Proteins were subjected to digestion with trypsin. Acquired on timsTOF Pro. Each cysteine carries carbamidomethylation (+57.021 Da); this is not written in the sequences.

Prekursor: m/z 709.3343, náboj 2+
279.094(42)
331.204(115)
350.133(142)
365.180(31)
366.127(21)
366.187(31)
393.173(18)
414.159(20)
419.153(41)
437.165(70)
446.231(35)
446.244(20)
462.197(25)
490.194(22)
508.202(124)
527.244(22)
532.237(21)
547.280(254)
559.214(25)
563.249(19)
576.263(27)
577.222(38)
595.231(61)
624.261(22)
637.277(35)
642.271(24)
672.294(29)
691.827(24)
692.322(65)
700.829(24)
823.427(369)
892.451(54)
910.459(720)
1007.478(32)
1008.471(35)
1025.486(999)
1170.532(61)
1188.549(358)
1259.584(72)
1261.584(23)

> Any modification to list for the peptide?
Negative.

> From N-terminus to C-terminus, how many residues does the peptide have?
The peptide is 13 residues long.

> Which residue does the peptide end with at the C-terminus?
It is arginine (R).

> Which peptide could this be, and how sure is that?
ASAYDSIYTDGVR (confidence 99%)

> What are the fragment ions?
y3+ = 331.204, y4+ = 446.231, y5+ = 547.280, y7+ = 823.427, y8+ = 910.459, y9+ = 1025.486, y10+ = 1188.549, y11+ = 1259.584, b4+ = 393.173, b5+ = 508.202, b6+ = 595.231, y8-H2O+ = 892.451, y9-H2O+ = 1007.478, y10-H2O+ = 1170.532, b5-H2O+ = 490.194, b6-H2O+ = 577.222, a4+ = 365.180, YD internal = 279.094, AYD internal = 350.133, YDS internal = 366.127, SAYD internal = 437.165

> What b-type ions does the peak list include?
b4, b5 and b6.

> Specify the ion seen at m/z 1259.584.
Peak at m/z 1259.584, assigned y11+: the last 11 residues (AYDSIYTDGVR), charge 1+.

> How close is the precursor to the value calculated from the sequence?
Using the theoretical m/z of 709.3333, one obtains an error of +1.4 ppm.

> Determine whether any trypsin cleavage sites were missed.
No, none.